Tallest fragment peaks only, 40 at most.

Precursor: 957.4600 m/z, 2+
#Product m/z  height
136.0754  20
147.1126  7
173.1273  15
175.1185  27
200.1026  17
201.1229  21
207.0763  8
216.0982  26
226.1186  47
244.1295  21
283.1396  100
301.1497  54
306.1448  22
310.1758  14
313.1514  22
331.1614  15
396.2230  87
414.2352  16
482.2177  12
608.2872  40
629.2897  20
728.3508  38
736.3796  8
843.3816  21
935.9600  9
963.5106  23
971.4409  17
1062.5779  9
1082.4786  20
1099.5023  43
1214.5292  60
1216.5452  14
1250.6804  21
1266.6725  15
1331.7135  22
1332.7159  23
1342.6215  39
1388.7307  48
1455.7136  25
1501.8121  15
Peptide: [Carbamyl]-SISQLKDQQDVFC[Carbamidomethyl]FR (almost certain)
Elemental formula: C82H128N24O27S | Theoretical neutral mass: 1912.9101 Da | Precursor mass error: -2.5 ppm | Protein match: Signal transducer and activator of transcription 2 (STAT2, P52630) | Species: Homo sapiens | Neutral mass: 1912.905 Da
Matched peaks:
m/z 175.1185: y1
m/z 482.2177: y3
m/z 629.2897: y4
m/z 728.3508: y5
m/z 843.3816: y6
m/z 971.4409: y7
m/z 1099.5023: y8
m/z 1214.5292: y9
m/z 1342.6215: y10
m/z 1455.7136: y11
m/z 244.1295: b2
m/z 331.1614: b3
m/z 1082.4786: y8-NH3
m/z 226.1186: b2-H2O
m/z 313.1514: b3-H2O

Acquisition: The biological material was derived from Homo sapiens. The sample: material: lung tissue; clinical group: lung squamous cell carcinoma tumor; method: label-free LC-MS/MS, Q Exactive, basic reversed-phase fractionation; fraction: bRPLC fraction 12. Digest: trypsin. Method used for fragmentation: HCD.